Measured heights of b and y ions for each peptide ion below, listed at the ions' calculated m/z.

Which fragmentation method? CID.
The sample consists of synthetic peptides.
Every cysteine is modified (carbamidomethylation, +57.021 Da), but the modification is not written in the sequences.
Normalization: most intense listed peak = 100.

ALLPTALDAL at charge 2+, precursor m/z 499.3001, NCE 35
185.13(20) <b_2>
203.14(8) <y_2>
298.21(50) <b_3>
318.17(27) <y_3>
395.27(12) <b_4>
431.25(29) <y_4>
567.35(36) <b_6>
603.33(5) <y_6>
680.43(36) <b_7>
700.39(100) <y_7>
795.46(16) <b_8>
813.47(3) <y_8>
866.50(50) <b_9>

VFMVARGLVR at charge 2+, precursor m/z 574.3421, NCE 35
175.12(29) <y_1>
247.14(34) <b_2>
274.19(5) <y_2>
300.70(2) <y_5^2>
336.22(3) <y_6^2>
378.18(23) <b_3>
381.21(2) <b_7^2>
385.75(6) <y_7^2>
387.27(5) <y_3>
437.75(3) <b_8^2>
444.29(46) <y_4>
451.27(16) <y_8^2>
477.25(11) <b_4>
487.29(8) <b_9^2>
524.81(56) <y_9^2>
600.39(7) <y_5>
671.43(11) <y_6>
704.39(26) <b_6>
761.41(5) <b_7>
770.50(6) <y_7>
874.50(27) <b_8>
901.54(20) <y_8>
973.57(100) <b_9>
1048.61(1) <y_9>

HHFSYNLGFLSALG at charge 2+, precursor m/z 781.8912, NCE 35
260.16(1) <y_3>
275.13(1) <b_2>
347.19(1) <y_4>
422.19(1) <b_3>
450.21(1) <b_7^2>
460.28(2) <y_5>
478.72(1) <b_8^2>
509.23(1) <b_4>
552.26(6) <b_9^2>
607.34(1) <y_6>
608.80(13) <b_10^2>
652.31(9) <b_11^2>
664.37(3) <y_7>
672.29(2) <b_5>
687.83(28) <b_12^2>
713.36(1) <y_13^2>
744.38(100) <b_13^2>
786.33(1) <b_6>
891.49(1) <y_9>
899.42(5) <b_7>
956.44(2) <b_8>
1054.56(1) <y_10>
1103.51(7) <b_9>
1141.59(1) <y_11>
1216.59(7) <b_10>
1288.66(1) <y_12>
1303.62(1) <b_11>
1374.66(1) <b_12>
1425.72(1) <y_13>

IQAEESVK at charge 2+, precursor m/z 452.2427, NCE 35
147.11(1) <y_1>
242.15(30) <b_2>
246.18(1) <y_2>
296.15(1) <y_5^2>
313.19(4) <b_3>
331.67(1) <y_6^2>
333.21(2) <y_3>
395.70(7) <y_7^2>
442.23(2) <b_4>
462.26(2) <y_4>
571.27(1) <b_5>
591.30(7) <y_5>
658.30(3) <b_6>
662.34(100) <y_6>
757.37(1) <b_7>
790.39(8) <y_7>

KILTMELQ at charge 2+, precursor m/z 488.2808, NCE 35
147.08(32) <y_1>
242.19(9) <b_2>
260.16(33) <y_2>
294.18(2) <b_5^2>
355.27(42) <b_3>
389.20(25) <y_3>
415.25(15) <b_7^2>
456.32(40) <b_4>
520.24(25) <y_4>
587.36(45) <b_5>
621.29(59) <y_5>
716.40(41) <b_6>
734.38(18) <y_6>
829.49(100) <b_7>
847.46(4) <y_7>

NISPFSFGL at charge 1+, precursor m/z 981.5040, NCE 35
315.17(1) <b_3>
336.19(1) <y_3>
412.22(1) <b_4>
423.22(1) <y_4>
559.29(4) <b_5>
570.29(2) <y_5>
646.32(7) <b_6>
667.34(100) <y_6>
754.38(57) <y_7>
793.39(31) <b_7>
850.41(18) <b_8>
867.46(3) <y_8>

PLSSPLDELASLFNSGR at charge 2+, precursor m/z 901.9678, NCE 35
298.18(7) <b_3>
319.17(8) <y_3>
385.21(16) <b_4>
433.22(22) <y_4>
482.26(4) <b_5>
580.28(55) <y_5>
595.34(5) <b_6>
693.37(38) <y_6>
710.37(46) <b_7>
753.38(11) <y_14^2>
780.40(72) <y_7>
796.90(5) <y_15^2>
839.41(10) <b_8>
851.44(86) <y_8>
853.44(8) <y_16^2>
952.50(12) <b_9>
964.52(47) <y_9>
1023.54(20) <b_10>
1093.56(54) <y_10>
1110.57(10) <b_11>
1208.59(29) <y_11>
1223.65(6) <b_12>
1321.67(7) <y_12>
1370.72(5) <b_13>
1418.73(100) <y_13>
1484.76(4) <b_14>
1505.76(15) <y_14>
1592.79(27) <y_15>
1705.88(1) <y_16>

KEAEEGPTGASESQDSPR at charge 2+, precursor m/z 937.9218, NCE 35
272.17(3) <y_2>
329.18(4) <b_3>
359.20(49) <y_3>
450.21(1) <b_9^2>
458.22(8) <b_4>
474.23(7) <y_4>
517.23(1) <y_10^2>
529.24(1) <b_11^2>
587.27(17) <b_5>
602.29(7) <y_5>
616.28(5) <y_12^2>
644.29(12) <b_6>
689.32(40) <y_6>
701.31(1) <b_14^2>
709.31(4) <y_14^2>
741.34(1) <b_7>
758.82(1) <b_15^2>
773.83(2) <y_15^2>
802.34(1) <b_16^2>
809.35(7) <y_16^2>
818.36(13) <y_7>
842.39(14) <b_8>
873.87(22) <y_17^2>
899.41(8) <b_9>
905.40(94) <y_8>
970.45(16) <b_10>
976.43(19) <y_9>
1033.45(38) <y_10>
1057.48(5) <b_11>
1134.50(8) <y_11>
1186.52(16) <b_12>
1231.55(55) <y_12>
1273.55(3) <b_13>
1288.58(100) <y_13>
1401.61(6) <b_14>
1417.62(29) <y_14>
1516.64(55) <b_15>
1546.66(8) <y_15>
1603.67(5) <b_16>
1617.70(11) <y_16>
1700.72(1) <b_17>
1746.74(4) <y_17>